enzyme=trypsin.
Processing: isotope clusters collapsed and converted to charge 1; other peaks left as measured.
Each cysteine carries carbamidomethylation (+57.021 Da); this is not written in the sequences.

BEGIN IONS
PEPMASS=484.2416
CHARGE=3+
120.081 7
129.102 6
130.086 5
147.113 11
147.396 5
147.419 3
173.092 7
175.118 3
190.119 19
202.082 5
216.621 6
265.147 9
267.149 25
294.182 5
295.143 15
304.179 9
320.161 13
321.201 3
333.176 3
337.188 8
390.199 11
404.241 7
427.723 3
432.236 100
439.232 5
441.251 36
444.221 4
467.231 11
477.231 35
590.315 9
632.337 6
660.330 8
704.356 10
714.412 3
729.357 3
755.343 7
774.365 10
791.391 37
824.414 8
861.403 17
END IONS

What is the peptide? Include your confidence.
RFQPMSNLSGGEK
Posterior probability: 0.99
Next best: none in contention

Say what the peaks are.
432.236 [b_3], 791.391 [y_8], 477.231 [y_5], 861.403 [b_7], 147.113 [y_1], 390.199 [y_4], 704.356 [y_7], 774.365 [y_8-NH3], 590.315 [y_6], 265.147 [b_4++], 304.179 [b_2], 660.330 [b_5], 404.241 [a_3], 120.081 [immonium F], 216.621 [b_3++], 632.337 [a_5], 129.102 [y_1-H2O], 202.082 [int. SN], 130.086 [y_1-NH3], 729.357 [b_6-H2O], 333.176 [y_3]